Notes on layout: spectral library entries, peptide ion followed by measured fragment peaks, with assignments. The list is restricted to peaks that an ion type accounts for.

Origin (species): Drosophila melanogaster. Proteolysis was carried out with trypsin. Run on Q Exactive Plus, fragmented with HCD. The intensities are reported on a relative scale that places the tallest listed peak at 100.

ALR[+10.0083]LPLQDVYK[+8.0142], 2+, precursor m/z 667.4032
101.071 22.3 (Imm-Q)
136.076 84.4 (Imm-Y)
137.117 64.8 (y(1)-H2O)
155.127 84.9 (y(1))
157.134 11.4 (a(2))
185.128 24.1 (b(2))
244.093 17.6 (internal-QD)
318.191 94.9 (y(2))
351.238 12.9 (b(3))
417.259 36.6 (y(3))
459.276 46.7 (b(8)²⁺)
508.811 15.5 (b(9)²⁺)
532.285 13.7 (y(4))
802.516 14.9 (b(7))
870.480 13.3 (y(7))
917.545 100.0 (b(8))
1016.614 73.5 (b(9))
1179.676 40.1 (b(10))
P(correct): 0.99